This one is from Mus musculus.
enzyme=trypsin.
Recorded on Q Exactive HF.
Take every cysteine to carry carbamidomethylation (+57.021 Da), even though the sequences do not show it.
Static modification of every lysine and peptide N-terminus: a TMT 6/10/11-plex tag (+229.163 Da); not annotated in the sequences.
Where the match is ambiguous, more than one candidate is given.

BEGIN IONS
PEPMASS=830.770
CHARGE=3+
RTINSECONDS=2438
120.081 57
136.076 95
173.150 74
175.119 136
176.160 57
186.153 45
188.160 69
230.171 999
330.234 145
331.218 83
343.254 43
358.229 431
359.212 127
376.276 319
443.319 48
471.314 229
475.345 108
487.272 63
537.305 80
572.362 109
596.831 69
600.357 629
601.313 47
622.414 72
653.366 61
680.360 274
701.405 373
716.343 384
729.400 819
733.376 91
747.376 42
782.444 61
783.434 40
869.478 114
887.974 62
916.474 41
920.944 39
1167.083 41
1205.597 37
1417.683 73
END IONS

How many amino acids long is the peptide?
Number of residues: 14.

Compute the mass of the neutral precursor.
Computed: 2489.288 Da. Method: (m/z − 1.00728) × 3.

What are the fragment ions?
376.276 -> y(1) +K, 475.345 -> y(2) +V, 622.414 -> y(3) +F, 782.444 -> y(4) +C, 869.478 -> y(5) +S, 1417.683 -> y(9), 887.974 -> y(10)^2 +K, 359.212 -> b(1) +E, 487.272 -> b(2) +Q, 601.313 -> b(3) +N, 716.343 -> b(4) +D, 537.305 -> b(5)^2 +K, 747.376 -> b(8)^2 +PYC, 331.218 -> a(1), 120.081 -> F immonium, 136.076 -> Y immonium, 230.171 -> tag ion

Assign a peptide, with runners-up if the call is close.
EQNDKPYCQSCFVK (0.99)

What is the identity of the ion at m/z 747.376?
m/z: 747.376 | Ion: b(8)^2 | Description: the first 8 residues (EQNDKPYC), charge 2+